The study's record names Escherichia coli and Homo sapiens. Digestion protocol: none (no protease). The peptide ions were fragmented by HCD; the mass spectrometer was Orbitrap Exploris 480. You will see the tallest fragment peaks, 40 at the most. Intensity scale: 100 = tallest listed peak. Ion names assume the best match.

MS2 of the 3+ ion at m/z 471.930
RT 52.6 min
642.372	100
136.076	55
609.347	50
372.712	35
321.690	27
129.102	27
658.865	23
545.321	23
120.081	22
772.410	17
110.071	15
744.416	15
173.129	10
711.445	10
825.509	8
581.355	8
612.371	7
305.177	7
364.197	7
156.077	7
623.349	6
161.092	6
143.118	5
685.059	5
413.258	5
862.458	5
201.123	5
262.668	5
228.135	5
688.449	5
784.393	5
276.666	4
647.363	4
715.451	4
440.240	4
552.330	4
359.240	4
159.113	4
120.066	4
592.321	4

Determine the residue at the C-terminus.
Alanine, A.

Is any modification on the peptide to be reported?
Nope.

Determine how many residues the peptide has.
The peptide has 12 residues.

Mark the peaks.
| m/z | ion |
|---|---|
| 359.240 | y3 +RLA |
| 545.321 | y4 +W |
| 642.372 | y5 +P |
| 321.690 | y5++ |
| 862.458 | y7 +GY |
| 623.349 | y10++ +RVQ |
| 658.865 | y11++ +A |
| 552.330 | b5 |
| 276.666 | b5++ |
| 609.347 | b6 +G |
| 305.177 | b6++ |
| 772.410 | b7 +Y |
| 592.321 | b6-NH3 |
| 581.355 | a6 |
| 744.416 | a7 |
| 228.135 | int(VQ) |
| 440.240 | int(PWR) |
| 136.076 | Imm-Y |

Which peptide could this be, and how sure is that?
PARVQGYPWRLA [confident]